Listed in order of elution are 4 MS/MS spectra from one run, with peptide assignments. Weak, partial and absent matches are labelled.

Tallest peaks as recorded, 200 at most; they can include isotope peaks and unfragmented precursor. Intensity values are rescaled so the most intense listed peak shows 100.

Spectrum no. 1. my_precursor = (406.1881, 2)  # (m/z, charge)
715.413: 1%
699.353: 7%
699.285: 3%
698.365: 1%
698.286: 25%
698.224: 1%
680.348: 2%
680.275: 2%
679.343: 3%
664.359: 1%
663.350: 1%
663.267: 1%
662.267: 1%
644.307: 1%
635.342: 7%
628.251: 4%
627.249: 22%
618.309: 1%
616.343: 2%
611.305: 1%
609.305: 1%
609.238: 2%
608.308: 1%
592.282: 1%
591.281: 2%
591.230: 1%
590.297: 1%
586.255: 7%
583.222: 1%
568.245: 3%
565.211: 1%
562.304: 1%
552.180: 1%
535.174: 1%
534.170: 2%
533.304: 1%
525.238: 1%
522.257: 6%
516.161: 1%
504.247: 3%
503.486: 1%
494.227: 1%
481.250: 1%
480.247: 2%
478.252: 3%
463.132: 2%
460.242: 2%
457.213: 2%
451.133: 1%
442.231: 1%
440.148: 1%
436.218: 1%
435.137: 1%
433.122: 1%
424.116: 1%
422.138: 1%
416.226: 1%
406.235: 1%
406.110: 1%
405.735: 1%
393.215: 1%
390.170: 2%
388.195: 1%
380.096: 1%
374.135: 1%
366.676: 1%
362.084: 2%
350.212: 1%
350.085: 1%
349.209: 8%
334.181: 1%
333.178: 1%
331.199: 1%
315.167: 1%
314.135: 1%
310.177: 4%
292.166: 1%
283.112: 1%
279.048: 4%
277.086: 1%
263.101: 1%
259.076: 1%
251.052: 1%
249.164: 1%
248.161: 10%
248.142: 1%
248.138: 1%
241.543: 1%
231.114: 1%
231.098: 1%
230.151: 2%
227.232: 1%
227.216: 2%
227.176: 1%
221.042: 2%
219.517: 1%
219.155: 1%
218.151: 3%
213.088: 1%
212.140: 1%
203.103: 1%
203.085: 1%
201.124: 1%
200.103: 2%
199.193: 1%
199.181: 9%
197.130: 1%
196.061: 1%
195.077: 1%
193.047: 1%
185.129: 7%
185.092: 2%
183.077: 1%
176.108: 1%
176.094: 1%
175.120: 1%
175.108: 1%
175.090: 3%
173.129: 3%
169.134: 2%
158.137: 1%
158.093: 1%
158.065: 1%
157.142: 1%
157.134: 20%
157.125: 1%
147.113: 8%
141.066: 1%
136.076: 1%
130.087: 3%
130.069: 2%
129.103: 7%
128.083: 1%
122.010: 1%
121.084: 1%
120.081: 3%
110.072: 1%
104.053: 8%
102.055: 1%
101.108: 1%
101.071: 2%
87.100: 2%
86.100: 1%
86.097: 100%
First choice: LAC[+45.9877]ETTK
Chance of being right: 90%
Identified fragments: 147.113 is y1 | 248.161 is y2 | 349.209 is y3 | 478.252 is y4 | 627.249 is y5 | 698.286 is y6 | 185.129 is b2 | 129.103 is y1-H2O | 130.087 is y1-NH3 | 230.151 is y2-H2O | 331.199 is y3-H2O | 460.242 is y4-H2O | 231.114 is y4-NH3++ | 609.238 is y5-H2O | 680.275 is y6-H2O | 157.134 is a2 | 175.108 is int. TT-CO | 185.092 is int. TT-H2O | 193.047 is int. AC[+45.9877]-CO | 203.103 is int. TT | 213.088 is int. ET-H2O | 221.042 is int. AC[+45.9877] | 231.098 is int. ET | 251.052 is int. C[+45.9877]E-CO | 279.048 is int. C[+45.9877]E | 350.085 is int. AC[+45.9877]E | 362.084 is int. C[+45.9877]ET-H2O | 380.096 is int. C[+45.9877]ET | 451.133 is int. AC[+45.9877]ET | 86.097 is imm L/I | 101.108 is imm K | 102.055 is imm E | 87.100 is imm L/I isotope | 249.164 is y2 isotope | 350.212 is y3 isotope | 628.251 is y5 isotope | 699.285 is y6 isotope

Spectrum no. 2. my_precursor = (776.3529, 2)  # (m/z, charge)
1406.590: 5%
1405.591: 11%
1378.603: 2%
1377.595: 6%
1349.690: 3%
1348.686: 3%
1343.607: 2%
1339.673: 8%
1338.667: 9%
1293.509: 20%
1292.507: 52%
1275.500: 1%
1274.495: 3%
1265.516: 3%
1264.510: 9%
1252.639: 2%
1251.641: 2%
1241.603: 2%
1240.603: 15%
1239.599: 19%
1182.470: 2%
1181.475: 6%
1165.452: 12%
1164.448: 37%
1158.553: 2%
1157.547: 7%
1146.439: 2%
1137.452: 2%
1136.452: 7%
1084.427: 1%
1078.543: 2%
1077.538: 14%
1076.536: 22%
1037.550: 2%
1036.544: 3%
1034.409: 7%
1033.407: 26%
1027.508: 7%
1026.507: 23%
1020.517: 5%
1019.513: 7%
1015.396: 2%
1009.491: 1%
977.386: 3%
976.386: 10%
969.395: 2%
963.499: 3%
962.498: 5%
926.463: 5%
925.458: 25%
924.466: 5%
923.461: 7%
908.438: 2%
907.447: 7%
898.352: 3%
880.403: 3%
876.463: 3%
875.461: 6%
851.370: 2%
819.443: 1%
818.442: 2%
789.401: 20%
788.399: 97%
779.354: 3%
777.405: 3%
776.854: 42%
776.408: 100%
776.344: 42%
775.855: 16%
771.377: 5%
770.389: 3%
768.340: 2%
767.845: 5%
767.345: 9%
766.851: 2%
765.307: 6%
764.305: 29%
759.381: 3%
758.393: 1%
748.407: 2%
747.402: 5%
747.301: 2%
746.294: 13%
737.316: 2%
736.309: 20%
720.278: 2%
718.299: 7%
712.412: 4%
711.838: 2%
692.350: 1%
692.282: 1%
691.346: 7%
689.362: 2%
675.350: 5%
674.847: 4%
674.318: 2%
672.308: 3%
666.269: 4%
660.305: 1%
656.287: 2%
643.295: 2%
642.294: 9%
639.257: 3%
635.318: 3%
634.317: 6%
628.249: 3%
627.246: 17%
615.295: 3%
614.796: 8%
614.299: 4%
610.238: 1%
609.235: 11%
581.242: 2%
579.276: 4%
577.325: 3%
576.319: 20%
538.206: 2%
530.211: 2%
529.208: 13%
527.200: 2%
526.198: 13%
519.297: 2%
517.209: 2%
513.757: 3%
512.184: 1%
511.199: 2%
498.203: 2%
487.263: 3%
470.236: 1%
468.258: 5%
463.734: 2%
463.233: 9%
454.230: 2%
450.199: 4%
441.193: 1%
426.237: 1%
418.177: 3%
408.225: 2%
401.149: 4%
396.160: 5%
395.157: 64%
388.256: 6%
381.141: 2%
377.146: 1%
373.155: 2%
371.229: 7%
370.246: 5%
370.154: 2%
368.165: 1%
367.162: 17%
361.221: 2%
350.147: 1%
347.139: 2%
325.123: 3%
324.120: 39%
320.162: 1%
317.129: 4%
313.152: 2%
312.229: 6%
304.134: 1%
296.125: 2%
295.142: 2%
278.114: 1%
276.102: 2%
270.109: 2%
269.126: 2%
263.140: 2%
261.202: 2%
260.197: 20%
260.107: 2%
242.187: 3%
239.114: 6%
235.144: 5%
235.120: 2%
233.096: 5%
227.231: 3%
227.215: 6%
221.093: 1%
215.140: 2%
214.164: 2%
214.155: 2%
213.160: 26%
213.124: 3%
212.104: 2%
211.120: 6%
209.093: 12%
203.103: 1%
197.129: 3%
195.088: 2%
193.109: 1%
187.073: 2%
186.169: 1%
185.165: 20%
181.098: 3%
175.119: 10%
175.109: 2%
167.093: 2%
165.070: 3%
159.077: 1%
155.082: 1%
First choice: not identified
Seems to contain ions of: VIVYGGSGALGSESVR, charge 2, m/z 775.92; its peaks: 175.119 is y1 | 213.160 is b2 | 312.229 is b3 | 361.221 is y3 | 634.317 is y6 | 747.402 is y7 | 818.442 is y8 | 875.461 is y9 | 1019.513 is y11 | 1076.536 is y12 | 1239.599 is y13 | 1338.667 is y14

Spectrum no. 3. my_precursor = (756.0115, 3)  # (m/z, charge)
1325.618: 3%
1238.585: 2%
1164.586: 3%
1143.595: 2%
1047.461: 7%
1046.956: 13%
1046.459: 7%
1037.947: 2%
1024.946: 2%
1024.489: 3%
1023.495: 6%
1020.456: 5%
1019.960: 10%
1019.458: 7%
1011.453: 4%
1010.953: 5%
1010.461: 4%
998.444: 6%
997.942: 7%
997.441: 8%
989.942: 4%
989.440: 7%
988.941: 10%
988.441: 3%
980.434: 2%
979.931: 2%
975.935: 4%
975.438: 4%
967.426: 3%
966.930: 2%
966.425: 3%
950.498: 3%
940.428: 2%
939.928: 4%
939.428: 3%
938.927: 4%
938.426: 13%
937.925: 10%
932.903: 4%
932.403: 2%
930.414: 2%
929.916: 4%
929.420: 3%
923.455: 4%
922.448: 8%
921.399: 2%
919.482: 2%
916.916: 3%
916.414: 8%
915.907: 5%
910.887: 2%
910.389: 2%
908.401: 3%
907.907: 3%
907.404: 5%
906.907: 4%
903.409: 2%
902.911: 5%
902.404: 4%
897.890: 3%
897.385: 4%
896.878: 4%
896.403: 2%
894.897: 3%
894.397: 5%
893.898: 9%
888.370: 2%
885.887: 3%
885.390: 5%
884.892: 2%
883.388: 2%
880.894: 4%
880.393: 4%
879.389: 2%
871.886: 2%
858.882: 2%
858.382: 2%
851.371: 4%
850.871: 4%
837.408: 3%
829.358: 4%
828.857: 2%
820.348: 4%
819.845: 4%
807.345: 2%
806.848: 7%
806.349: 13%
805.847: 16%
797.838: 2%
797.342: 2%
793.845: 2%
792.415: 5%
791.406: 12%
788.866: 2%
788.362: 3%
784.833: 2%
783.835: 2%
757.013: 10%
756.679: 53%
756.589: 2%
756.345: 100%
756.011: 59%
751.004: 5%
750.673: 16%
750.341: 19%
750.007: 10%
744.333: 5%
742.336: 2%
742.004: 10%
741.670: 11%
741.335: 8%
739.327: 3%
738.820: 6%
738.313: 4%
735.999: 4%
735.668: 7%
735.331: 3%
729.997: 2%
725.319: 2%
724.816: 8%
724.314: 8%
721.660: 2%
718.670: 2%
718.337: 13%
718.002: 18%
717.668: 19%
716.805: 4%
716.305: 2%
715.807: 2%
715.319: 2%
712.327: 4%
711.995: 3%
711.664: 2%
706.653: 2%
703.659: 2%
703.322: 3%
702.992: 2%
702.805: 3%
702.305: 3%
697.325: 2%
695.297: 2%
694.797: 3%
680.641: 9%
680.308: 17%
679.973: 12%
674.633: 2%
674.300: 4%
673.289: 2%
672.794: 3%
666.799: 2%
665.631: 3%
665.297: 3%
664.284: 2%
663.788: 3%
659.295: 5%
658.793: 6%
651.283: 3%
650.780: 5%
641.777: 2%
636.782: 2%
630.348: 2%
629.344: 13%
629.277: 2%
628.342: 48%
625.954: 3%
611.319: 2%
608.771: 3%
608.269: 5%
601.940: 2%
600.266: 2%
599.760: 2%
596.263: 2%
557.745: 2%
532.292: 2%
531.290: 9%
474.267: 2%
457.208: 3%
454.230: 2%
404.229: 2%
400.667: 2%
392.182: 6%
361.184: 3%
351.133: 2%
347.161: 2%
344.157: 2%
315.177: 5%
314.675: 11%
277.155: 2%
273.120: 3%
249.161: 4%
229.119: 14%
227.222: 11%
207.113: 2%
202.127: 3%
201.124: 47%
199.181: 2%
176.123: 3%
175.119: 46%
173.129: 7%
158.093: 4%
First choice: not identified

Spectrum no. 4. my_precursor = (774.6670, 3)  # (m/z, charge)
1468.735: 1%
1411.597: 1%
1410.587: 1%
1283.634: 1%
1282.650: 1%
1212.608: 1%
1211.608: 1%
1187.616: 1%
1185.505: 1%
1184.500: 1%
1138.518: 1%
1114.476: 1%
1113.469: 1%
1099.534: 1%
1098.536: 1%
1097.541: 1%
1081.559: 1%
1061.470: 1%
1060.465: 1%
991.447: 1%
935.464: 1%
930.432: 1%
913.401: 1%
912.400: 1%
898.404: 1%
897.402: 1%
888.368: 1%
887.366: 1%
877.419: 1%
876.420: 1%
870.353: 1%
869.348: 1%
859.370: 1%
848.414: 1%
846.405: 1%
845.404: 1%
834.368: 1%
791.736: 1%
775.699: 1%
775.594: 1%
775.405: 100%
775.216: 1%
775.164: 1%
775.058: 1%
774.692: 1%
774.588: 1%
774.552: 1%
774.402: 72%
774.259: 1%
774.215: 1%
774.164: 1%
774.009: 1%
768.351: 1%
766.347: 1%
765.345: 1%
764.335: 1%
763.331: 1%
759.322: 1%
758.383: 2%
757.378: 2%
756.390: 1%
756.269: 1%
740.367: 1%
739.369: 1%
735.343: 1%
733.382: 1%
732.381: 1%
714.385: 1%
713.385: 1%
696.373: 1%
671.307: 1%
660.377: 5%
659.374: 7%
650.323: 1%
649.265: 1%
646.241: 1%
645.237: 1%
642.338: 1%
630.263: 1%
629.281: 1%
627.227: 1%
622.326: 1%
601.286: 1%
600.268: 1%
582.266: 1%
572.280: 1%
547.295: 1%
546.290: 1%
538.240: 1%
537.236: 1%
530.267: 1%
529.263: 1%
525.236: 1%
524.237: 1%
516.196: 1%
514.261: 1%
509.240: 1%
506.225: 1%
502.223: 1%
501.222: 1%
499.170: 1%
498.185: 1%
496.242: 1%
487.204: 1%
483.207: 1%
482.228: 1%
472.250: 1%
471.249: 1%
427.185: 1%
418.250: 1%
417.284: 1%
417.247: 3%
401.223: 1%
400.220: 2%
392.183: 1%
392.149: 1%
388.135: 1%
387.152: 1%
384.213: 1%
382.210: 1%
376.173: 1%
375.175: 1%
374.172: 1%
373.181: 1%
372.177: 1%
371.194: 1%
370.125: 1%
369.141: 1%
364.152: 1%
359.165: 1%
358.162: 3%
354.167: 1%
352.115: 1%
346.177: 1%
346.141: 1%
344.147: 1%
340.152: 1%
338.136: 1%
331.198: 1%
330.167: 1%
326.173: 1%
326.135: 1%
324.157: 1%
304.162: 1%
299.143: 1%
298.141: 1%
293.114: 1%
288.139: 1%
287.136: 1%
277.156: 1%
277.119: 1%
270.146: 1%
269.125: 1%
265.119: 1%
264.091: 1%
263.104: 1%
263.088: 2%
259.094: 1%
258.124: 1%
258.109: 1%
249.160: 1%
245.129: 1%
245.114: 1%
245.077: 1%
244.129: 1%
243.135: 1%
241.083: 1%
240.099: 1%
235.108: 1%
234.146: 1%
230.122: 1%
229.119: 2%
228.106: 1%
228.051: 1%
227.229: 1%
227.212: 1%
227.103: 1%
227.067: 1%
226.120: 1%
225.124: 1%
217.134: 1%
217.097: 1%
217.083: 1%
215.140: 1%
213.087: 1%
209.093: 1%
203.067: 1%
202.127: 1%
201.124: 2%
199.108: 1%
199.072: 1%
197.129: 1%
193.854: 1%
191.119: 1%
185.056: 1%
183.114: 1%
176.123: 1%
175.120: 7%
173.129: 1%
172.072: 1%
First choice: IEEEEQEPEAPEPFEYIDE
Chance of being right: 95%
Identified fragments: 263.088 is y2 | 376.173 is y3 | 912.400 is y7 | 243.135 is b2 | 372.177 is b3 | 501.222 is b4 | 630.263 is b5 | 887.366 is b7 | 1113.469 is b9 | 1184.500 is b10 | 1410.587 is b12 | 245.077 is y2-H2O | 358.162 is y3-H2O | 225.124 is b2-H2O | 354.167 is b3-H2O | 483.207 is b4-H2O | 869.348 is b7-H2O | 215.140 is a2 | 859.370 is a7 | 264.091 is y2 isotope | 359.165 is y3-H2O isotope | 373.181 is b3 isotope | 502.223 is b4 isotope | 888.368 is b7 isotope | 913.401 is y7 isotope | 1114.476 is b9 isotope | 1185.505 is b10 isotope | 1411.597 is b12 isotope

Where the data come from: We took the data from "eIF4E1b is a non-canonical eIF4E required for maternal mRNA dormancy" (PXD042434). This one is from Danio rerio. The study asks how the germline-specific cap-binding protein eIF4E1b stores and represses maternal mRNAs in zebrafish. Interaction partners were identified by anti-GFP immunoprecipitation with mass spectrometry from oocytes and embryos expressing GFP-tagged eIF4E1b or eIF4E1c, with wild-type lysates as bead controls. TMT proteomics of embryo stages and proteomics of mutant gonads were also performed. Anti-GFP agarose immunoprecipitation from oocyte or embryo lysates, on-bead tryptic digestion; nanoLC (PepMap C18, 120 min gradient) on Orbitrap Exploris 480 or Orbitrap Eclipse with FAIMS, data-dependent acquisition. Proteins were proteolysed with trypsin. Fragmentation = HCD.